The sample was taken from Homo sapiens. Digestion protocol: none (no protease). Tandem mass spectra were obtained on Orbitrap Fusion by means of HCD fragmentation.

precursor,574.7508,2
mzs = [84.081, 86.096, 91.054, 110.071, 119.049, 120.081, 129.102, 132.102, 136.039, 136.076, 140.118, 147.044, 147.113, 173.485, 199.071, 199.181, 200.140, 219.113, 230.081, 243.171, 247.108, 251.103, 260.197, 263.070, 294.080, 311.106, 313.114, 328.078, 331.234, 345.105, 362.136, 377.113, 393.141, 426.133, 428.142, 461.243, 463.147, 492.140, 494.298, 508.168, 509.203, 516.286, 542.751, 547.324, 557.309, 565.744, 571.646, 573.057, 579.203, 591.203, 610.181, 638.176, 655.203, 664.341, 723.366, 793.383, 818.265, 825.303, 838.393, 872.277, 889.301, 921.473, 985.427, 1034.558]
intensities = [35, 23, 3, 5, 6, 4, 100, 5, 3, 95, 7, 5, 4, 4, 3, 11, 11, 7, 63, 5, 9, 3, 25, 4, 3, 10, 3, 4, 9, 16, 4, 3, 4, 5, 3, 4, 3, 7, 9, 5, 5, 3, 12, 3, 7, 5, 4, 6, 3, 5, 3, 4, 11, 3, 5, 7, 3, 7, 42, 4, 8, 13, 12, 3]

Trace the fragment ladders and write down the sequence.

A neutral mass of 1147.487 Da follows from the precursor at m/z 574.7508 with charge 2+.

y series, read from the C-terminus, starting from water plus a proton (19.018):
y1 132.102: +113.084 = L/I
y2 260.197: +128.095 = K
y3 331.234: +71.037 = A
y4 494.298: +163.064 = Y
y6 723.366: +229.068 = maybe D + N; order not shown
y7 838.393: +115.027 = D
y8 985.427: +147.034 = M(+15.99)
Subtract the last y ion from the whole peptide (MH+): 163.07 = Y

b ladder from the N-terminus, baseline proton = 1.007:
b2 311.106: +310.099 = maybe M(+15.99) + Y; order not shown
b3 426.133: +115.027 = D
b5 655.203: +229.070 = maybe D + N; order not shown
b6 818.265: +163.062 = Y
b7 889.301: +71.036 = A
Final b -> MH+ less water: 241.18 = maybe K + L/I; order not shown

Together the steps give YM(ox)D[gap 229.070]YAKL, with each open stretch written as its mass. L stands for leucine or isoleucine, which have the same mass.

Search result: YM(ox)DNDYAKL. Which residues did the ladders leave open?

ND accounts for the 229.070 gap (calc. 229.070).
Calculated mass 1147.486 Da; observed 1147.487 Da.

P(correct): 0.99
Ions assigned:
mz,ion
84.081,imm. K-17
86.096,imm. L/I
132.102,y1
136.076,imm. Y
200.140,int AK
243.171,y2-17
247.108,b2-64
260.197,y2
263.070,int M(ox)D
311.106,b2
331.234,y3
345.105,int DND
362.136,b3-64
377.113,int M(ox)DN
393.141,int NDY
426.133,b3
492.140,int M(ox)DND
494.298,y4
508.168,int DNDY
509.203,b8^2
542.751,precursor-64^2
565.744,precursor-18^2
591.203,b5-64
638.176,b5-17
655.203,b5
723.366,y6
818.265,b6
825.303,b7-64
838.393,y7
872.277,b7-17
889.301,b7
985.427,y8